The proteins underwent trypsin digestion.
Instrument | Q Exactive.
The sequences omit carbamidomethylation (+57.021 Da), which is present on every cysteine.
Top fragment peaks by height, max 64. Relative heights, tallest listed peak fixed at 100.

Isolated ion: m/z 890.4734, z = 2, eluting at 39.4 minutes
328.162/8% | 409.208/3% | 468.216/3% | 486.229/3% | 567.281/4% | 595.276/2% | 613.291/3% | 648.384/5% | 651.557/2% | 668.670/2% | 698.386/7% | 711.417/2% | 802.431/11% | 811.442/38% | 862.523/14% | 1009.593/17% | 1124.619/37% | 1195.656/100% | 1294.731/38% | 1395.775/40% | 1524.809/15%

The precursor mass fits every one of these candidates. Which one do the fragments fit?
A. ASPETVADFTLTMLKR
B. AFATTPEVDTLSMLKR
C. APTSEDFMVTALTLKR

Answer: A

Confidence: high
Fragment annotation: 468.216 (b5-H2O); 486.229 (b5); 567.281 (b6-H2O); 613.291 (internal-PETVAD); 648.384 (y5); 698.386 (y12 2+); 802.431 (y14-H2O 2+); 811.442 (y14 2+); 862.523 (y7); 1009.593 (y8); 1124.619 (y9); 1195.656 (y10); 1294.731 (y11); 1395.775 (y12); 1524.809 (y13)